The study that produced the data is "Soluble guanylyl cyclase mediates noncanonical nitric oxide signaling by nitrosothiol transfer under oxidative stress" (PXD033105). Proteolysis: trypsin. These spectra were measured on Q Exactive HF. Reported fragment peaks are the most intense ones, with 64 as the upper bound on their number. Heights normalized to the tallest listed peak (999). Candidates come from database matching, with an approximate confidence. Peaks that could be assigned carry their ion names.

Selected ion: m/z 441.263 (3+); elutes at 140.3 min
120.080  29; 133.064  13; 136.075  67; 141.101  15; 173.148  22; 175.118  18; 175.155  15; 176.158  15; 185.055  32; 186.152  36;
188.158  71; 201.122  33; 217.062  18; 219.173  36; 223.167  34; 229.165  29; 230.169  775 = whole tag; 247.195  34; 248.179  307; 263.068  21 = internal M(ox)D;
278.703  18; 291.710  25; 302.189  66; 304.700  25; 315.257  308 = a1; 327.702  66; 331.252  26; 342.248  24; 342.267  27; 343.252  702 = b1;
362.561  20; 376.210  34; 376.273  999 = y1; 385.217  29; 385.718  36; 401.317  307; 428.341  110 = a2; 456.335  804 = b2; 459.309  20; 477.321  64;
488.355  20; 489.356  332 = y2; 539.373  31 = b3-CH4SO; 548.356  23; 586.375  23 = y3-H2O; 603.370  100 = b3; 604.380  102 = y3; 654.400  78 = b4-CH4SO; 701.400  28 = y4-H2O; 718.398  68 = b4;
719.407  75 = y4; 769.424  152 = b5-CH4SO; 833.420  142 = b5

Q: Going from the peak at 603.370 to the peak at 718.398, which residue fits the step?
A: gap=115.028; residue=aspartate (D); residue mass=115.027

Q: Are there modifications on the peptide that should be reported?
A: Yes. Present: a TMT 6/10/11-plex tag on the N-terminus, oxidation on M3 and a TMT 6/10/11-plex tag on K7.

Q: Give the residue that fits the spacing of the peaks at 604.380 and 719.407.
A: The separation is 115.027, consistent with aspartate (D) at residue mass 115.027.

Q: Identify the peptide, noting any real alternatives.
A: (tmt)-LLM(ox)DDLK(tmt)
Probability: 0.99

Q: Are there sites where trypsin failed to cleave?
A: Count: 0.

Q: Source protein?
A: Long-chain-fatty-acid--CoA ligase 1 (Acsl1, P41216, Mus musculus), residues 351 to 357 (other genes whose proteins hold it: 1).